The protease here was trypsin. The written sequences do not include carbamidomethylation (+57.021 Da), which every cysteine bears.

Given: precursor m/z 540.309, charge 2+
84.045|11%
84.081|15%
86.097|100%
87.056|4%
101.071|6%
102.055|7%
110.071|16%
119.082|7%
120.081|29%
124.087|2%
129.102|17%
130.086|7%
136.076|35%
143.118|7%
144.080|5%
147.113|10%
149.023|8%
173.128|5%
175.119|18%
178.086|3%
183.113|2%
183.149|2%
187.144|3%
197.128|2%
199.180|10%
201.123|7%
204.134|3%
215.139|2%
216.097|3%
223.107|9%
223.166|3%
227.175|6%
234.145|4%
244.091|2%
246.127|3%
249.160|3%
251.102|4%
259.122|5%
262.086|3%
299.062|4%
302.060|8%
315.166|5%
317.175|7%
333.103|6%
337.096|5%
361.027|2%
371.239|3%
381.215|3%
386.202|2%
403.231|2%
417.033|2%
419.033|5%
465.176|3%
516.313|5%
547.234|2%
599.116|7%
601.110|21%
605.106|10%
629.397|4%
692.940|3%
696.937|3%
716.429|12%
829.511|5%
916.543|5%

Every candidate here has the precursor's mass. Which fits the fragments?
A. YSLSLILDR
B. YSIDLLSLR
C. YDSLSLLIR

A, peptide YSLSLILDR. Matching b and y ions: 8 for A, 5 for B and 2 for C.

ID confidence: 99%
Fragment ions: y1 175.12, y3 403.23, y4 516.31, y5 629.40, y6 716.43, y7 829.51, y8 916.54, b2 251.10, y3-NH3 386.20, a2 223.11, immonium L/I 86.10, immonium Y 136.08